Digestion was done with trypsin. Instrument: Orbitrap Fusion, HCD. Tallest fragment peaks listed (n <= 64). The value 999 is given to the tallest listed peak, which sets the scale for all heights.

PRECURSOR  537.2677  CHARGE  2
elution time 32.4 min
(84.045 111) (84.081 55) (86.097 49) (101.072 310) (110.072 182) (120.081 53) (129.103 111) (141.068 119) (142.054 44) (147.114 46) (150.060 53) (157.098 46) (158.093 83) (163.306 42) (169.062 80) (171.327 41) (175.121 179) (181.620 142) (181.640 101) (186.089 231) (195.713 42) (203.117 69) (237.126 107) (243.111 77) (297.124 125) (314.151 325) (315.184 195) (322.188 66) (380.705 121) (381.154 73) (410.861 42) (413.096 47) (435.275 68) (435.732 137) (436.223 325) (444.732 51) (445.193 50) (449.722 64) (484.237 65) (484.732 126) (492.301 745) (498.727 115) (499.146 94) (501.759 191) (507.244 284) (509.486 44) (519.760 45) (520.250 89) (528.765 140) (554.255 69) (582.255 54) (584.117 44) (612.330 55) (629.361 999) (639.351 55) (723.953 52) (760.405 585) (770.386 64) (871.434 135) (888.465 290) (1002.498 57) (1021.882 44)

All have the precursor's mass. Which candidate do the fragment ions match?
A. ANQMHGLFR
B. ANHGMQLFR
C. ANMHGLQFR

A, that is, ANQMHGLFR. Per candidate, the matched b and y ions number 16 for A, 8 for B and 7 for C.

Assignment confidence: confident
Identified fragments:
Imm-Q-NH3: 84.045
Imm-L/I: 86.097
Imm-Q: 101.072
Imm-H: 110.072
Imm-F: 120.081
a2: 158.093
b2-NH3: 169.062
y1: 175.121
b2: 186.089
int(NQ): 243.111
b3-NH3: 297.124
b3: 314.151
y5++: 315.184
y2: 322.188
y6++: 380.705
y3: 435.275
y7-NH3++: 436.223
y7++: 444.732
b4: 445.193
y4: 492.301
y8++: 501.759
precursor-NH3++: 528.765
a5: 554.255
b5: 582.255
y5-NH3: 612.330
y5: 629.361
y6: 760.405
y7-NH3: 871.434
y7: 888.465
y8: 1002.498